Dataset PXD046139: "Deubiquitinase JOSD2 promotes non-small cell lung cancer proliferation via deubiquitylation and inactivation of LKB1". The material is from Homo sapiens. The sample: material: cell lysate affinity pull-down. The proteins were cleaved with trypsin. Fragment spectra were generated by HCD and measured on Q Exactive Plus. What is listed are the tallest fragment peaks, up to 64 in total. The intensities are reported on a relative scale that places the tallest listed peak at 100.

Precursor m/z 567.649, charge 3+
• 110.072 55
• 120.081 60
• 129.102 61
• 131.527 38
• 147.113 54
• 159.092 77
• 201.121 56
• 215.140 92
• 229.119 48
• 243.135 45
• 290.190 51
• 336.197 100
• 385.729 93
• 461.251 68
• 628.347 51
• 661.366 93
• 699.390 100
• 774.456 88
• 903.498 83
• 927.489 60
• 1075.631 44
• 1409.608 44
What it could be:
1. KRDEVAVELSLWQK	99%
Chemical formula: C76H125N21O23 | Calculated monoisotopic mass: 1699.9257 Da | Explained intensity: 63% | Bond coverage: 7 of 13 | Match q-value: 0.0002 | Source protein: NF-X1-type zinc finger protein NFXL1 (NFXL1, Q6ZNB6) | Location: 873-886 | Organism: Homo sapiens | Precursor neutral mass: 1699.925 Da | Residues whose order the peaks leave open: K1-V5, S10-L11, W12-Q13
Labelled peaks: 699.39 b6; 661.37 y5; 215.14 internal EL-28; 774.46 y6; 903.50 y7; 159.09 Imm-W; 461.25 y3; 129.10 y1-18; 927.49 b8; 147.11 y1; 628.35 b5; 229.12 internal EV; 243.14 internal EL